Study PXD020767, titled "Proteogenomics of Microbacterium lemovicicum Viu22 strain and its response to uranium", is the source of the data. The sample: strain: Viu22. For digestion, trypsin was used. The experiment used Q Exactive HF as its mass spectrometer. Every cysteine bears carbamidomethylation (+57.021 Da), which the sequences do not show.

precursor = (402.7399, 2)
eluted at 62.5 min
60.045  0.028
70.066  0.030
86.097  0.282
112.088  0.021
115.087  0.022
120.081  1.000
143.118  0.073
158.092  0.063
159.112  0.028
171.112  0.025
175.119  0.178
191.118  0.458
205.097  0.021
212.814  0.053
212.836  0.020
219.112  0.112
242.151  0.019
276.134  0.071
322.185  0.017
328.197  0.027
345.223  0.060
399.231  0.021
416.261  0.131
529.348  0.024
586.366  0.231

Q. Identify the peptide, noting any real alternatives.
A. AFGLAGLR (high)

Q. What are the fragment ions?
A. imm. L/I (86.097), imm. R-NH3 (112.088), imm. F (120.081), internal GL-CO (143.118), y1-NH3 (158.092), internal GL (171.112), y1 (175.119), a2 (191.118), internal FG (205.097), b2 (219.112), internal GLA (242.151), b3 (276.134), y3-NH3 (328.197), y3 (345.223), y4-NH3 (399.231), y4 (416.261), y5 (529.348), y6 (586.366)

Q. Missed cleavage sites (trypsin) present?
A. Zero.

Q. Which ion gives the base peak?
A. At m/z 120.081: imm. F, corresponding to the immonium ion of phenylalanine.

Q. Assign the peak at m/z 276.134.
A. The ion b3 accounts for m/z 276.134: the first 3 residues (AFG), charge 1+.

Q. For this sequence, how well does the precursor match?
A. Expected m/z 402.7400; deviation -0.2 ppm.